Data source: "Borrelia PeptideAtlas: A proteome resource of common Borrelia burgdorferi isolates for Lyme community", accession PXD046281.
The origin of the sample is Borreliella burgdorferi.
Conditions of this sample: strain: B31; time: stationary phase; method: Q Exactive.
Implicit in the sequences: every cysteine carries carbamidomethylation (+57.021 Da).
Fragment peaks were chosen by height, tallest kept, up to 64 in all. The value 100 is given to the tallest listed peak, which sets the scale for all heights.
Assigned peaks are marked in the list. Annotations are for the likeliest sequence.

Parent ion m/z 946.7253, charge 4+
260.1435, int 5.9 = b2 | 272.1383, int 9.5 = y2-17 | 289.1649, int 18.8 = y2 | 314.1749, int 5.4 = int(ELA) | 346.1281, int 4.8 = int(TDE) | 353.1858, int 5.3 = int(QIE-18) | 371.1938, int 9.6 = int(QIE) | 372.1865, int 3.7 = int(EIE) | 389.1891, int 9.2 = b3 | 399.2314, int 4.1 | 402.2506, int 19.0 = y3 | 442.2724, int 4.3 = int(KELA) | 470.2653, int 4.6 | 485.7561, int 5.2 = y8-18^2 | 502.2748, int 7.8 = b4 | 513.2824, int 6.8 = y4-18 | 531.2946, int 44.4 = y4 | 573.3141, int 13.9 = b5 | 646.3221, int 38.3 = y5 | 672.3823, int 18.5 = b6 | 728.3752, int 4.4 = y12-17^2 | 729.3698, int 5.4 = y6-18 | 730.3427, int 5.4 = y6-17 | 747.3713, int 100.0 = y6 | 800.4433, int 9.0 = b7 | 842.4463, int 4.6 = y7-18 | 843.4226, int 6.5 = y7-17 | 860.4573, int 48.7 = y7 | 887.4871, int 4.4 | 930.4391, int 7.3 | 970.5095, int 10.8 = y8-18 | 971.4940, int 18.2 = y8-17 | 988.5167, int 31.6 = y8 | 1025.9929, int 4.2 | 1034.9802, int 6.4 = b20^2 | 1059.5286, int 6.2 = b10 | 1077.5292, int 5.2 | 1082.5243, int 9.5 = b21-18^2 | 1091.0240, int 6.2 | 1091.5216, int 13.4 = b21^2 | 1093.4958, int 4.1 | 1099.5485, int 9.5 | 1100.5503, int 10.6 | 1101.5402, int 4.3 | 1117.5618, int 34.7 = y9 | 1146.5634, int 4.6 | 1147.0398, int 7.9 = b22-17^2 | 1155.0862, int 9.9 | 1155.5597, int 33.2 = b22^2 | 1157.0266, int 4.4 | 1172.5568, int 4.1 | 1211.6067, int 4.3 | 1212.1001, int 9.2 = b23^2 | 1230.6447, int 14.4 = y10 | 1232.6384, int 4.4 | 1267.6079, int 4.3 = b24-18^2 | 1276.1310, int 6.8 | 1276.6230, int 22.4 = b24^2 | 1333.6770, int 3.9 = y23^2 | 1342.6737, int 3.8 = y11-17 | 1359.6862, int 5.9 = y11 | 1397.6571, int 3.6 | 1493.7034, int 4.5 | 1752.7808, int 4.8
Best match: MKELAVQSGN(deam)GTYSDADRGSIQIEIEQLTDEINR at M+2 (prob. 98%)
Mods: deamidation on N10
Order not fixed by the main ion series: M1-K2, S8-N10, T12-S20, N33-R34